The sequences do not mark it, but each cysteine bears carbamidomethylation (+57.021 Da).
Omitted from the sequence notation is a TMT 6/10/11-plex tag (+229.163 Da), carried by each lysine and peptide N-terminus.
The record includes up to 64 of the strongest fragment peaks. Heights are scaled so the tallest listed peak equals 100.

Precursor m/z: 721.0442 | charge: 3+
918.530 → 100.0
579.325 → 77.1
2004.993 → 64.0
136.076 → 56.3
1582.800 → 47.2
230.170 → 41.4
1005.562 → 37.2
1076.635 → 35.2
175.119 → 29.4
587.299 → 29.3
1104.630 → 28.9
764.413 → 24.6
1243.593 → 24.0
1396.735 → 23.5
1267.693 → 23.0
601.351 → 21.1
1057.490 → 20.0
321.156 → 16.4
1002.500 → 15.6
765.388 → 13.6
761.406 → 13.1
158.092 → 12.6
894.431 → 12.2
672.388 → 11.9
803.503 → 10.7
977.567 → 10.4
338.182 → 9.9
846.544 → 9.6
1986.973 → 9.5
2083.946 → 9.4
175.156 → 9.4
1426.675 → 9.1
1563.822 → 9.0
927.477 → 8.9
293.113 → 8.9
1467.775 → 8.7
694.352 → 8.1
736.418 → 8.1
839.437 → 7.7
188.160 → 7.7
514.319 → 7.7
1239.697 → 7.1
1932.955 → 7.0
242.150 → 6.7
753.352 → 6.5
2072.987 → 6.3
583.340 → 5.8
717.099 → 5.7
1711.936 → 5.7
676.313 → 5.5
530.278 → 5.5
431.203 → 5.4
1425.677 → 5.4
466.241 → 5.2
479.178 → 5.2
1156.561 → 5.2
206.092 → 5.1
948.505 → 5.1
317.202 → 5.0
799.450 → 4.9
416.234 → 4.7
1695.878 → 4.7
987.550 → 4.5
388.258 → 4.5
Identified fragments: 918.530: b4, 579.325: y4, 136.076: imm(Y), 1582.800: b10, 230.170: whole tag, 1005.562: b5, 1076.635: a6, 175.119: y1, 1104.630: b6, 1243.593: y10, 1396.735: b8, 1267.693: b7, 1057.490: y8, 321.156: y2-NH3, 765.388: y6, 158.092: y1-NH3, 894.431: y7, 803.503: b3, 977.567: a5, 338.182: y2, 293.113: internal YE, 1467.775: b9, 694.352: y5, 839.437: b11-H2O²⁺, 1239.697: a7, 242.150: internal LQ, 466.241: y3, 479.178: internal YEAD, 1156.561: y9, 317.202: b1, 1695.878: b11, 987.550: b5-H2O
Best hit: SKEDSVYEADLQYR - 0.99
Modified residues: only the fixed ones
Molecular formula: C89[13C]8H151N21[15N]2O32
Calculated mass: 2160.1105 Da
Mass error: +0.1 ppm
Intensity explained: 67%
Bonds covered: 12 of 13
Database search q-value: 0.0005
Protein match: Integrin alpha-1 (Itga1, Q3V3R4)
Position in protein: 709-722
Measured neutral mass: 2160.111 Da
Order not shown by the fragments: K2-E3

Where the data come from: Source species: Mus musculus. Organ cryosections UV-crosslinked (254 nm) or not, lysed, poly(A) RNPs captured on LNA2.T beads and RNase-eluted; SP3 digestion, TMT10plex labelling, high-pH fractionation; nano-LC C18 on Orbitrap Fusion Lumos, positive DDA. The sample: strain: C57BL/6J; genotype: wild type. Digestion enzyme: trypsin. The peptides were measured on Orbitrap Fusion Lumos.